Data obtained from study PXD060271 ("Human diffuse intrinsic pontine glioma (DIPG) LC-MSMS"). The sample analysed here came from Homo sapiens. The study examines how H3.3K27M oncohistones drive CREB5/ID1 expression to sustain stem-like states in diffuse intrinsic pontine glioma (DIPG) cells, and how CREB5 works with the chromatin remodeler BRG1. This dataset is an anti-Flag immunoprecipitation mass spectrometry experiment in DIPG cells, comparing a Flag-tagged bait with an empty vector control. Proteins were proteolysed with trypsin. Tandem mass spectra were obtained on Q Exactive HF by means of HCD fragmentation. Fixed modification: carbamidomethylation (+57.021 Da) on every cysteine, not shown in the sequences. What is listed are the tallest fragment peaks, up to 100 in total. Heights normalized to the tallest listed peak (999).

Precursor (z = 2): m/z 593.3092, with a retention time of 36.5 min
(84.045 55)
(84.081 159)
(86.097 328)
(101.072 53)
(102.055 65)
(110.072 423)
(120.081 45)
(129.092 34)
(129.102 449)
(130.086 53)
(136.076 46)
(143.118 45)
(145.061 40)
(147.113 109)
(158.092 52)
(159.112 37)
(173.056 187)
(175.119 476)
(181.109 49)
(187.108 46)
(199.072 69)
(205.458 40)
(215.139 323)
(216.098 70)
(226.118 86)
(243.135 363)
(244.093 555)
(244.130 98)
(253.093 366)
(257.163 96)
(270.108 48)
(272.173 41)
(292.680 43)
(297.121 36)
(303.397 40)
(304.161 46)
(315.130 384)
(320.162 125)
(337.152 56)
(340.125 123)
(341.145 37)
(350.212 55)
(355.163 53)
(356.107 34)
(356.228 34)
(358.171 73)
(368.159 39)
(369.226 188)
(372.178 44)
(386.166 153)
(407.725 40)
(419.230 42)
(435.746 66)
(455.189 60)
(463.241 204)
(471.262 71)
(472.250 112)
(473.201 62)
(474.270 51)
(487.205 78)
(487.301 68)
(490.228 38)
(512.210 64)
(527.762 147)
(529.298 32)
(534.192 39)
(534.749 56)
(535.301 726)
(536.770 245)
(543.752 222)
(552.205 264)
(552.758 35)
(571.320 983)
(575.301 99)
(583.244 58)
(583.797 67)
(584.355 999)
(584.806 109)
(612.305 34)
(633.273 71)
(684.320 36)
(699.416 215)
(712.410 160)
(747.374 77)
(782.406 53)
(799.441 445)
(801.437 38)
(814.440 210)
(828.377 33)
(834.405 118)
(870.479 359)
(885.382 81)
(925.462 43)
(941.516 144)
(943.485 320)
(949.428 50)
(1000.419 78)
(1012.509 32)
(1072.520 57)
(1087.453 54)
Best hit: LEEDKPAVER (0.99)
Monoisotopic mass: 1184.6037 Da
Bonds covered: 8 of 9
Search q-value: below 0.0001
From protein: U3 small nucleolar RNA-associated protein 18 homolog (UTP18, Q9Y5J1)
Organism: Homo sapiens
Order not shown by the fragments: A7-V8
Identified fragments:
mz,ion
84.045,immonium E-18
84.081,immonium K-17
86.097,immonium L/I
102.055,immonium E
158.092,y1-17
175.119,y1
215.139,a2
243.135,b2
304.161,y2
350.212,y6^2+
372.178,b3
407.725,y7^2+
463.241,y8-18^2+
472.250,y8^2+
474.270,y4
487.205,b4
527.762,y9-18^2+
536.770,y9^2+
571.320,y5
699.416,y6
814.440,y7
943.485,y8
1072.520,y9